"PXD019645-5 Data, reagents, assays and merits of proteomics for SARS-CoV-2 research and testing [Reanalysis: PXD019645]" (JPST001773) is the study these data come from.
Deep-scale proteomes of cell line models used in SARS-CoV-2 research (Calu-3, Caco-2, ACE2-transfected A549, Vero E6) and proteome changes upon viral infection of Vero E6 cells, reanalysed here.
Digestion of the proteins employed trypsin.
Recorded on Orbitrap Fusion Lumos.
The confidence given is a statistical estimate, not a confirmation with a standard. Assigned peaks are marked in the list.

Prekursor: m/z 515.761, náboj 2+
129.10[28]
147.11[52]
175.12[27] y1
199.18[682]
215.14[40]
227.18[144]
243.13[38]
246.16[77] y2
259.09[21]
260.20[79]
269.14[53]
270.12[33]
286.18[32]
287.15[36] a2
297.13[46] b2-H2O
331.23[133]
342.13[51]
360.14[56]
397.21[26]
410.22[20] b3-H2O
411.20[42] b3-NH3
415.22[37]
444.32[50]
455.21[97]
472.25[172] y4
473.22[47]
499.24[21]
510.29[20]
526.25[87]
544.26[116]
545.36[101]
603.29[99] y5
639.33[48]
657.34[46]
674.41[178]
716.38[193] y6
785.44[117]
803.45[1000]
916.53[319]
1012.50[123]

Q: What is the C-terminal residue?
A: That is arginine (R).

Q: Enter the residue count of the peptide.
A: A total of 8 residues.

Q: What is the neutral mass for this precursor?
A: Result 1029.507 Da; calc: (m/z − 1.00728) × 2.

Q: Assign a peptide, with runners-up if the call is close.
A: QWLMPEAR - secure

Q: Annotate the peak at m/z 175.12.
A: The ion at m/z 175.12 is y1, corresponding to the last residue (R), charge 1+.

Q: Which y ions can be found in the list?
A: y1, y2, y4, y5 and y6.

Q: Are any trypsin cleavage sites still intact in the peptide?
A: It has none.